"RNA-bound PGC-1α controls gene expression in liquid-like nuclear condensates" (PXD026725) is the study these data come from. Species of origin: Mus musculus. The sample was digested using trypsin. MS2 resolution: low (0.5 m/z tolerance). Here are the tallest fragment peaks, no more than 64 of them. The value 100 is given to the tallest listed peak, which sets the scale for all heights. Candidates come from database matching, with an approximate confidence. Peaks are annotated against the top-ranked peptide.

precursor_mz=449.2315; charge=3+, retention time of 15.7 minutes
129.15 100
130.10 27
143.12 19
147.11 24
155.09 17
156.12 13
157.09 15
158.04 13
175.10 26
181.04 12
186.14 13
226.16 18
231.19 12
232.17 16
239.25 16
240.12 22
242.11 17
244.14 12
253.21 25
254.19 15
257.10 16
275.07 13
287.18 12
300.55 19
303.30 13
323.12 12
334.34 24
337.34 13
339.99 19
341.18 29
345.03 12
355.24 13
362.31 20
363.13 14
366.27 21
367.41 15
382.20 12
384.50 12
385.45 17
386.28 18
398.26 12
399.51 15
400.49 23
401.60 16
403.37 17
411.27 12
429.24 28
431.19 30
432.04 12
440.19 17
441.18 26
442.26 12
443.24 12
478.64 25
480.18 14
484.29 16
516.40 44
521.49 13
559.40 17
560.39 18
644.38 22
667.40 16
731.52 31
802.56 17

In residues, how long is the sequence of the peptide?
Its length is 14 residues.

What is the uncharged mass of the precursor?
1344.673 Da. Working: subtract the proton mass 1.00728 from the m/z, then multiply by 3.

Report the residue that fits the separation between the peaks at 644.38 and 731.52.
A difference of 87.14 is observed; it matches serine (S), residue mass 87.03.

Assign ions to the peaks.
175.10 (y1), 303.30 (y2 or b3), 366.27 (y7²⁺), 429.24 (b5-H2O), 516.40 (y5), 644.38 (y6), 731.52 (y7), 802.56 (y8)

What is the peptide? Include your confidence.
* QSSSGPASQGGVKR (0.95)